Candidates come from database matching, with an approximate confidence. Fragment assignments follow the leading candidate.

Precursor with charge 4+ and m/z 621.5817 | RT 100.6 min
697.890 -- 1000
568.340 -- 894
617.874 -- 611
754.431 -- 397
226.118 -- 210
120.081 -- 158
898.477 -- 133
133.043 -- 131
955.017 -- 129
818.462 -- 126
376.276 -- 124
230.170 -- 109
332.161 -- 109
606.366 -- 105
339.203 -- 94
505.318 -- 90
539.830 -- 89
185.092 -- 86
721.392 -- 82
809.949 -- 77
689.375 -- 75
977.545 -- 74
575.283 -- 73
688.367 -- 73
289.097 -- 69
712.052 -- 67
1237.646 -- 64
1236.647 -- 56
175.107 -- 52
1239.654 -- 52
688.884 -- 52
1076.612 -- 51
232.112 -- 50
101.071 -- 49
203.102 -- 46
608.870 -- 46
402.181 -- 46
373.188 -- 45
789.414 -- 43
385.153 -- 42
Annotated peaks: 101.07 -> immonium Q, 120.08 -> immonium F, 133.04 -> immonium C(cam), 175.11 -> a2, 185.09 -> b2-H2O, 203.10 -> b2, 226.12 -> internal-PQ, 230.17 -> tag ion, 289.10 -> internal-C[Carbamidomethyl]Q, 332.16 -> b3-H2O, 339.20 -> internal-PQL, 373.19 -> internal-FPQ, 376.28 -> y1, 402.18 -> internal-QLC[Carbamidomethyl], 505.32 -> y2, 539.83 -> y5(2+), 568.34 -> y6(2+), 575.28 -> b5, 606.37 -> y3, 608.87 -> y7-H2O(2+), 617.87 -> y7(2+), 688.37 -> b6, 688.88 -> y8-H2O(2+), 689.38 -> y8-NH3(2+), 697.89 -> y8(2+), 712.05 -> y14(3+), 721.39 -> y4, 754.43 -> y9(2+), 809.95 -> y10-NH3(2+), 818.46 -> y10(2+), 898.48 -> y11(2+), 955.02 -> y12(2+)
Ranked matches:
- TTFPQLC[Carbamidomethyl]QLC[Carbamidomethyl]VGK[TMT6plex]DTEK[TMT6plex] (confidence 99%)
Molecular formula: C102[13C]8H181N25[15N]2O33S2
Calculated monoisotopic mass: 2482.2966 Da
Explained intensity: 93%
Bond coverage: 14 of 16
Organism: Felis catus
Observed mass: 2482.298 Da
Order taken from the database: P4-Q5

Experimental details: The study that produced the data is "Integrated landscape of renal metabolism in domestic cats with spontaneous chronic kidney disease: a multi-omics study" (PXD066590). Organism of origin: Felis catus. The sample: material: kidney medulla. The enzyme used for digestion was trypsin. Instrument used: Orbitrap Fusion Lumos.